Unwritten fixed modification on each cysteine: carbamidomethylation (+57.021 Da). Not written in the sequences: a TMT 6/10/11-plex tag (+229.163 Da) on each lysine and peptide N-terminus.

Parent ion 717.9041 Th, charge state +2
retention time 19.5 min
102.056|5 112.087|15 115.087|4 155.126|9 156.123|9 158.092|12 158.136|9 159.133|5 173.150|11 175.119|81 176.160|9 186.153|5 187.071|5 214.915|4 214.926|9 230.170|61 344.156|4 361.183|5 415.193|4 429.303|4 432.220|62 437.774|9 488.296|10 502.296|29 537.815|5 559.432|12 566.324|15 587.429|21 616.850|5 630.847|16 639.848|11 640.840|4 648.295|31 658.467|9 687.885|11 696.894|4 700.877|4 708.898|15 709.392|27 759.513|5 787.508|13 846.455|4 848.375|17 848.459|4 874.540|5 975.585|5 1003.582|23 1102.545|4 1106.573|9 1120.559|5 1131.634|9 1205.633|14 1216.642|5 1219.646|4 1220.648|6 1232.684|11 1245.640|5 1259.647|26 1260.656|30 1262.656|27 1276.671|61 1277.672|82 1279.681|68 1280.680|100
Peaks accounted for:
- y1, 175.12
- y3, 361.18
- y4, 432.22
- y6, 648.30
- y8, 848.38
- b1, 587.43
- b2, 658.47
- b3, 787.51
- b4, 874.54
- b4^2+, 437.77
- b5, 1003.58
- b5^2+, 502.30
- b6^2+, 537.82
- b7, 1131.63
- b7^2+, 566.32
- b8^2+, 630.85
- y1-NH3, 158.09
- y3-NH3, 344.16
- y4-NH3, 415.19
- a1, 559.43
- a3, 759.51
- a5, 975.59
- prec-H2O^2+, 708.90
- prec-NH3^2+, 709.39
- imm(E), 102.06
- imm(R-NH3), 112.09
- tag ion, 230.17
Putative peptide: KAESEAGER (99%)
Mods: only the fixed ones
Chemical formula: C54[13C]8H105N15[15N]2O21
Error: +3.9 ppm
Share of listed intensity explained: 46%
Cleavages seen: 8 of 8
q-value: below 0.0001
Neutral mass: 1433.794 Da

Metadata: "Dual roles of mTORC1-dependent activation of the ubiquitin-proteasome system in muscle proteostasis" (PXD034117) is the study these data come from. The analysed material came from Mus musculus. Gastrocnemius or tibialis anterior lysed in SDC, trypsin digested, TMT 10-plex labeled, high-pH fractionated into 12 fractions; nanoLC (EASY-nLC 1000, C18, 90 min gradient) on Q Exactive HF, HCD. Recorded for this sample: material: skeletal muscle. Proteins were proteolysed with trypsin. Instrument = Q Exactive HF.